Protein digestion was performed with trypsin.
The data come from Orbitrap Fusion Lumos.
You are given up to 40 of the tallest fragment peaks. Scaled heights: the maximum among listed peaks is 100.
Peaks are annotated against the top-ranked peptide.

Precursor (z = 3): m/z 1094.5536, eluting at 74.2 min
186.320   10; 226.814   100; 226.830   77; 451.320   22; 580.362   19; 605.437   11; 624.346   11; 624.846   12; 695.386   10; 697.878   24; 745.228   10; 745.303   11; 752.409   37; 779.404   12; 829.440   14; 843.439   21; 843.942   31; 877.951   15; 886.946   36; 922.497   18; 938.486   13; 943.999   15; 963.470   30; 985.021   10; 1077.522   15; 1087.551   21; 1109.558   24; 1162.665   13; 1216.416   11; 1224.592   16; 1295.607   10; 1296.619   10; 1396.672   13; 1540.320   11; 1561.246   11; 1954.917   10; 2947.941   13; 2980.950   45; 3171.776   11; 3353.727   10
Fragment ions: 752.409 = y4 | 886.946 = b12^2 | 843.942 = b11^2 iso1 | 1109.558 = y7 | 697.878 = b9^2 | 451.320 = y1 | 843.439 = b11^2 | 580.362 = y2 | 1224.592 = y8 | 877.951 = b12-18^2 | 938.486 = y5 | 1396.672 = y10 | 624.846 = b8^2 iso1 | 779.404 = b10^2 | 624.346 = b8^2 | 1295.607 = y9 | 1296.619 = y9 iso1 | 985.021 = b14-18^2 | 695.386 = y3
Call: (tmtpro)-YRPNNQIGFYQSITADGNWGDEK(tmtpro), high
Modifications: a TMTpro tag on the N-terminus and a TMTpro tag on K23
Chemical formula: C134[13C]14H219N35[15N]4O45
Calculated mass: 3280.6398 Da
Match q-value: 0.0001
Precursor neutral mass: 3280.639 Da
Stretches of unproven order: Y1-G8, G17-N18